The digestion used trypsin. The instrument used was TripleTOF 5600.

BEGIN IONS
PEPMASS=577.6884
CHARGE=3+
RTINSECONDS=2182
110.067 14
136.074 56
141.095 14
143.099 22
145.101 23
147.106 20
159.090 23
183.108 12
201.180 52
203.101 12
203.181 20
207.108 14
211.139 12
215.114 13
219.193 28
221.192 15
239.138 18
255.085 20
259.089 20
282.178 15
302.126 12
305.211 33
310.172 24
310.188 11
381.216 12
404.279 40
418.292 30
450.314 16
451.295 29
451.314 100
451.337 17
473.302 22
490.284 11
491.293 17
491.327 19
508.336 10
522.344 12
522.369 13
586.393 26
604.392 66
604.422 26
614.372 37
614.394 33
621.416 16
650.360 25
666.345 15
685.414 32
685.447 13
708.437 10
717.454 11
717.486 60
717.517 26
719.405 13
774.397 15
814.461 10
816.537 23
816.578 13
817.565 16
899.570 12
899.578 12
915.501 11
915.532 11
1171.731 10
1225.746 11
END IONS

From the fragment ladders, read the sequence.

Neutral mass 1730.043 Da (precursor m/z 577.6884, 3+).

The y ladder begins at 19.018 (water plus a proton) and is read from the C-terminus:
y1 451.314: +432.296 = K(+304.21)
y2 614.372: +163.058 = Y
y3 685.414: +71.042 = A
y4 814.461: +129.047 = E
y5 915.501: +101.040 = T
MH+ - last y ion: 815.55 = unidentified residues

Start at 1.007 (a proton) and follow the b series from the N-terminus:
b1 404.279: +403.272 = V with the terminal +304.21
b3 604.392: +200.113 = a gap consistent with L/I + S, or T + V
b4 717.486: +113.094 = L/I
b5 816.537: +99.051 = V

Reading, N- to C-terminus: [+304.2054]-V[200.113 Da]LVTEAYK[+304.2054] (unresolved stretches are given as masses). I and L are not distinguished.

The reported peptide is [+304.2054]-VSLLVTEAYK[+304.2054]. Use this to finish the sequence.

SL weighs 200.116, for the gap of 200.113.
Peptide mass: 1730.044 Da (calculated).

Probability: 99%
Annotated peaks: {"y1": 451.314, "b3": 604.392, "b4": 717.486, "immonium Y": 136.074, "b1": 404.279, "y2": 614.372, "tag ion": 305.211, "y3": 685.414, "b3-H2O": 586.393, "b5": 816.537, "b2-H2O": 473.302, "b6-H2O": 899.578, "y5": 915.501, "y4": 814.461}